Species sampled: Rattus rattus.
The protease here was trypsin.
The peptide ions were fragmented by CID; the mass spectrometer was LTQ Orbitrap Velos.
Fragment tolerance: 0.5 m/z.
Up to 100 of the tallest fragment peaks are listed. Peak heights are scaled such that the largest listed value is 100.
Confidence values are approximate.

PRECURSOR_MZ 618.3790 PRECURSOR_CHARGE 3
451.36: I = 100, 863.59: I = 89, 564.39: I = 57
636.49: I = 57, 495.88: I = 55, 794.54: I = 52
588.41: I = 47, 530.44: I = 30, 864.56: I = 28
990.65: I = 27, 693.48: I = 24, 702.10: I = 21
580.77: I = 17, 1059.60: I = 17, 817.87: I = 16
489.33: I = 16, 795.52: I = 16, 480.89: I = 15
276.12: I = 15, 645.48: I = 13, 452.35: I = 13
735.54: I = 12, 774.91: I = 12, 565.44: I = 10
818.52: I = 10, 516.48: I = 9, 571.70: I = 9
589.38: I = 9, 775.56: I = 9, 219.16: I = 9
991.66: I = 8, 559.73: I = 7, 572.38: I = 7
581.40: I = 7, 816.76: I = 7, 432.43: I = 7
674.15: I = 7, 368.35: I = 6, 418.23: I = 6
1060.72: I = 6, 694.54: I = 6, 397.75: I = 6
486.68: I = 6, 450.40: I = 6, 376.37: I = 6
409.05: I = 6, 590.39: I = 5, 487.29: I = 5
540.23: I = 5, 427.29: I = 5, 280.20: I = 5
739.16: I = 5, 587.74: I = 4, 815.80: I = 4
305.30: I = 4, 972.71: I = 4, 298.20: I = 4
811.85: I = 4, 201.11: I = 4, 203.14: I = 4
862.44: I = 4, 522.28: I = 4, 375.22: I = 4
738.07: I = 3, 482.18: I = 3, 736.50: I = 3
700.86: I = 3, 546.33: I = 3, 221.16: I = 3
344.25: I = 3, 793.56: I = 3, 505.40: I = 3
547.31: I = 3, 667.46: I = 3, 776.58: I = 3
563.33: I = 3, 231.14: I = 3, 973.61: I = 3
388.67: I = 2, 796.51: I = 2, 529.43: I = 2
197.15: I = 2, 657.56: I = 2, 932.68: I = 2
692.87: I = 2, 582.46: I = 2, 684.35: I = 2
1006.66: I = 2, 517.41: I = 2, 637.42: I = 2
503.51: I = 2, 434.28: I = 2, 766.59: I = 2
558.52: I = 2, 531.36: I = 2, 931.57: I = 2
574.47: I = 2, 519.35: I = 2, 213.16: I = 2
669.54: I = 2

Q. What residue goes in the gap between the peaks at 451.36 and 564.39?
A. Subtraction gives 113.03, which matches the residue mass of leucine or isoleucine (L/I) (113.08).

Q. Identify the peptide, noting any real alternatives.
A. [iTRAQ8plex]-ALVFQPVTELK[iTRAQ8plex] (firm, 99%)

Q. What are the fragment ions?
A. 376.37 b1 | 451.36 y1 | 452.35 y1 13C | 480.89 b6++ | 489.33 b2 | 495.88 y6++ | 530.44 b7++ | 564.39 y2 | 565.44 y2 13C | 580.77 b8++ | 588.41 b3 | 589.38 b3 13C | 636.49 b9-H2O++ | 645.48 b9++ | 693.48 y3 | 694.54 y3 13C | 702.10 b10++ | 735.54 b4 | 736.50 b4 13C | 794.54 y4 | 795.52 y4 13C | 863.59 b5 | 864.56 b5 13C | 990.65 y6 | 991.66 y6 13C | 1059.60 b7 | 1060.72 b7 13C

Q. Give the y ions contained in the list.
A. y1, y2, y3, y4 and y6.